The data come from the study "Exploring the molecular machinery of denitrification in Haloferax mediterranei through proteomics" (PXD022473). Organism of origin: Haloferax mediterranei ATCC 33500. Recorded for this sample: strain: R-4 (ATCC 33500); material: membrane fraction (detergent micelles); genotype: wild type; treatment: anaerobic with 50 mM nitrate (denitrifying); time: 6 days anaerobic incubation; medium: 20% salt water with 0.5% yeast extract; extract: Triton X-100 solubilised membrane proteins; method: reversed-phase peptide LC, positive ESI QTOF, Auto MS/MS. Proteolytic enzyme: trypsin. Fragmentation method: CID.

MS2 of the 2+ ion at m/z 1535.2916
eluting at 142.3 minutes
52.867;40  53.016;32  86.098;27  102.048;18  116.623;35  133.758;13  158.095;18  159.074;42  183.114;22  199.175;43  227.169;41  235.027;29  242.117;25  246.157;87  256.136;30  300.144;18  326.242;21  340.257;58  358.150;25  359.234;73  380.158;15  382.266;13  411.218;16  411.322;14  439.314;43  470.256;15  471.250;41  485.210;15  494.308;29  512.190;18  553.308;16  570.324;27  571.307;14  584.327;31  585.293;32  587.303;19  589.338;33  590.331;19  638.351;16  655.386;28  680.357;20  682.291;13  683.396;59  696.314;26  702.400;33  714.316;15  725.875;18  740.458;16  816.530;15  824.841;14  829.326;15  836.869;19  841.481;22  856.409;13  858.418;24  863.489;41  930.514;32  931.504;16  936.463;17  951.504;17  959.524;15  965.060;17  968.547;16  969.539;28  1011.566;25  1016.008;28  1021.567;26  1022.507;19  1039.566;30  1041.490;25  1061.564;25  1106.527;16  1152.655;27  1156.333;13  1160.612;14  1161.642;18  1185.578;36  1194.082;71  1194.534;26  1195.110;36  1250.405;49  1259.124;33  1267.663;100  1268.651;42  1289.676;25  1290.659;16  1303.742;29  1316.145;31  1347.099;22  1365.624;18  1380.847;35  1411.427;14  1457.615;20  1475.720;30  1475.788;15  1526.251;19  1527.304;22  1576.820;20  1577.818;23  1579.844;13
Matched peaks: 246.157 y2 +AR, 359.234 y3 +I, 589.338 y5 +TE, 930.514 y8 +DLL, 1061.564 y9 +M, 1160.612 y10 +V, 1289.676 y11 +E, 1475.788 y13 +SV, 1576.820 y14 +T, 1016.008 y18++, 1194.082 y22++, 1316.145 y24++ +DE, 340.257 b3 +ILL, 683.396 b6 +VDE, 968.547 b9 +PTS, 1039.566 b10 +A, 1152.655 b11 +L, 1267.663 b12 +D, 158.095 y1-NH3, 471.250 y4-NH3, 1185.578 y22-NH3++, 863.489 b8-H2O, 1021.567 b10-H2O, 1011.566 a10, 326.242 internal LLV, 86.098 L/I immonium, 1577.818 y14 isotope
Candidate: ILLVDEPTSALDPETSVEVMDLLTEIAR
ID confidence: 99%
Mods: none | Share of listed intensity explained: 37% | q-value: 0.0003 | Protein: Phosphonate ABC transporter ATP-binding protein (phnC2, I3R6I6) | Protein positions: 166-193 | Precursor neutral mass: 3068.569 Da | Residues whose order the peaks leave open: D5-E6, P7-S9, P13-E14, S16-V17, D21-L23, T24-E25, A27-R28